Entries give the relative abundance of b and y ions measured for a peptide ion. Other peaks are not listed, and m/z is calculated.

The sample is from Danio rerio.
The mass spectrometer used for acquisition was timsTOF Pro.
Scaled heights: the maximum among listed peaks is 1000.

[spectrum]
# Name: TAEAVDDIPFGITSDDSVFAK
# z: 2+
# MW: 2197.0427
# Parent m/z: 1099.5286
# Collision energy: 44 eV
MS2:
365.218 | 338 (y3),
373.172 | 338 (b4),
472.240 | 296 (b5),
551.319 | 986 (y5),
587.267 | 197 (b6),
666.346 | 324 (y6),
702.294 | 1000 (b7),
815.378 | 338 (b8),
868.405 | 141 (y8),
912.431 | 282 (b9),
969.452 | 437 (y9),
1059.499 | 366 (b10),
1082.536 | 127 (y10),
1139.558 | 127 (y11),
1229.605 | 296 (b12),
1330.652 | 352 (b13),
1383.679 | 253 (y13)

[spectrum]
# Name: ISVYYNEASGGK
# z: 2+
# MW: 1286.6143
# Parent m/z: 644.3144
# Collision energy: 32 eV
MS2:
261.156 | 402 (y3),
300.192 | 411 (b3),
348.188 | 804 (y4),
419.225 | 643 (y5),
463.255 | 250 (b4),
548.267 | 455 (y6),
662.310 | 581 (y7),
825.374 | 1000 (y8),
869.404 | 179 (b7),
988.437 | 839 (y9),
1087.505 | 384 (y10),
1174.537 | 196 (y11)

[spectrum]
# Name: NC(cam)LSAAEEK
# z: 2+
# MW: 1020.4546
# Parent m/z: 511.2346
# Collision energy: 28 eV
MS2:
275.081 | 331 (b2),
276.155 | 564 (y2),
388.165 | 291 (b3),
405.198 | 297 (y3),
475.197 | 163 (b4),
476.235 | 366 (y4),
547.272 | 948 (y5),
617.271 | 221 (b6),
634.304 | 988 (y6),
746.314 | 116 (b7),
747.388 | 1000 (y7),
875.356 | 64 (b8),
907.419 | 198 (y8)

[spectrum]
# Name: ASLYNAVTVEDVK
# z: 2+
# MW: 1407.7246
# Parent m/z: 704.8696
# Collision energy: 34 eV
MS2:
272.160 | 813 (b3),
361.208 | 363 (y3),
435.224 | 396 (b4),
490.251 | 374 (y4),
549.267 | 461 (b5),
589.319 | 604 (y5),
620.304 | 385 (b6),
690.367 | 934 (y6),
719.372 | 209 (b7),
789.435 | 604 (y7),
820.420 | 374 (b8),
860.472 | 549 (y8),
974.515 | 1000 (y9),
1048.531 | 396 (b10),
1137.579 | 539 (y10),
1250.663 | 99 (y11)

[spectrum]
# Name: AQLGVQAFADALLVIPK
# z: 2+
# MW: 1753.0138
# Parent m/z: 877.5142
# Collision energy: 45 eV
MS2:
200.103 | 667 (b2),
244.166 | 771 (y2),
313.187 | 115 (b3),
357.250 | 1000 (y3),
370.208 | 510 (b4),
456.318 | 583 (y4),
469.277 | 490 (b5),
569.402 | 635 (y5),
597.336 | 125 (b6),
668.373 | 448 (b7),
682.486 | 521 (y6),
753.523 | 427 (y7),
815.441 | 208 (b8),
868.550 | 406 (y8),
886.478 | 104 (b9),
939.587 | 458 (y9),
1001.505 | 417 (b10),
1072.542 | 542 (b11),
1086.656 | 292 (y10),
1157.693 | 260 (y11),
1285.751 | 94 (y12),
1441.841 | 94 (y14)

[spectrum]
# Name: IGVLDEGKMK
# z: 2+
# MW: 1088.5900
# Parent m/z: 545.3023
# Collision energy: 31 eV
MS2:
270.181 | 182 (b3),
278.153 | 140 (y2),
383.265 | 24 (b4),
406.248 | 363 (y3),
463.270 | 336 (y4),
498.292 | 26 (b5),
592.312 | 625 (y5),
627.335 | 24 (b6),
707.339 | 1000 (y6),
812.451 | 40 (b8),
820.423 | 817 (y7),
919.492 | 103 (y8),
943.492 | 69 (b9),
976.513 | 296 (y9)

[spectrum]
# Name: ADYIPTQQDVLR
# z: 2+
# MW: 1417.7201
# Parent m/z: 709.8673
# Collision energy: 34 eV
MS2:
288.203 | 320 (y2),
350.135 | 1000 (b3),
387.271 | 252 (y3),
463.219 | 796 (b4),
502.298 | 320 (y4),
560.271 | 204 (b5),
630.357 | 238 (y5),
661.319 | 490 (b6),
758.416 | 306 (y6),
789.378 | 184 (b7),
859.463 | 136 (y7),
917.436 | 143 (b8),
956.516 | 163 (y8),
1069.600 | 129 (y9)

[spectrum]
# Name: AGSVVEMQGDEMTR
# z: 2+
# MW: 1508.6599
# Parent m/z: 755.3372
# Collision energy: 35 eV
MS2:
216.098 | 86 (b3),
276.167 | 440 (y2),
315.166 | 474 (b4),
407.207 | 284 (y3),
414.235 | 345 (b5),
536.250 | 448 (y4),
543.277 | 500 (b6),
651.277 | 293 (y5),
674.318 | 535 (b7),
708.298 | 1000 (y6),
802.376 | 224 (b8),
836.357 | 948 (y7),
859.398 | 78 (b9),
967.397 | 414 (y8),
1096.440 | 965 (y9),
1195.508 | 181 (y10)

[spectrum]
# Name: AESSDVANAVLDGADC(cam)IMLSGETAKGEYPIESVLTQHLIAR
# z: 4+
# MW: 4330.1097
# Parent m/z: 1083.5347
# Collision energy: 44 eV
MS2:
201.087 | 224 (b2),
288.119 | 776 (b3),
359.240 | 396 (y3),
375.151 | 948 (b4),
419.748 | 396 (y7++),
472.324 | 689 (y4),
476.290 | 466 (y8++),
490.178 | 638 (b5),
525.825 | 776 (y9++),
569.341 | 828 (y10++),
589.246 | 741 (b6),
609.383 | 845 (y5),
633.862 | 845 (y11++),
660.284 | 828 (b7),
737.442 | 155 (y6),
738.930 | 1000 (y13++),
774.326 | 828 (b8),
838.489 | 586 (y7),
845.364 | 828 (b9),
913.494 | 811 (y16++),
944.432 | 759 (b10),
951.573 | 448 (y8),
1013.060 | 569 (y18++),
1050.642 | 552 (y9),
1057.516 | 793 (b11),
1063.584 | 879 (y19++),
1137.674 | 724 (y10),
1156.616 | 879 (y21++),
1172.543 | 155 (b12),
1200.132 | 965 (y22++),
1266.716 | 396 (y11),
1322.194 | 155 (y24++),
1378.736 | 190 (y25++)

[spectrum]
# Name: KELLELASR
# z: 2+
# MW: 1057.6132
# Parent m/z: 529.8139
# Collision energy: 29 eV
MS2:
258.145 | 104 (b2),
333.188 | 113 (y3),
371.229 | 208 (b3),
446.272 | 471 (y4),
484.313 | 100 (b4),
575.315 | 1000 (y5),
613.356 | 54 (b5),
688.399 | 321 (y6),
801.483 | 430 (y7),
930.525 | 145 (y8)

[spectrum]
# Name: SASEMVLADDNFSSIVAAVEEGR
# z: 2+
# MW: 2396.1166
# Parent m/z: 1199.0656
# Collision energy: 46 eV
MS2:
361.183 | 232 (y3),
375.151 | 89 (b4),
490.226 | 357 (y4),
506.192 | 89 (b5),
589.294 | 1000 (y5),
605.260 | 616 (b6),
660.331 | 205 (y6),
718.344 | 303 (b7),
731.368 | 259 (y7),
789.381 | 98 (b8),
830.437 | 232 (y8)

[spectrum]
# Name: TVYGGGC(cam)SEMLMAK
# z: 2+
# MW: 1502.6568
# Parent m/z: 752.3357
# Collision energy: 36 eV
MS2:
201.123 | 387 (b2),
218.150 | 406 (y2),
349.190 | 423 (y3),
364.187 | 613 (b3),
421.208 | 369 (b4),
462.274 | 712 (y4),
478.230 | 171 (b5),
593.315 | 1000 (y5),
695.282 | 171 (b7),
722.358 | 342 (y6),
809.390 | 514 (y7),
969.420 | 342 (y8),
1026.442 | 90 (y9),
1042.397 | 189 (b10),
1083.463 | 162 (y10),
1140.485 | 459 (y11),
1303.548 | 198 (y12)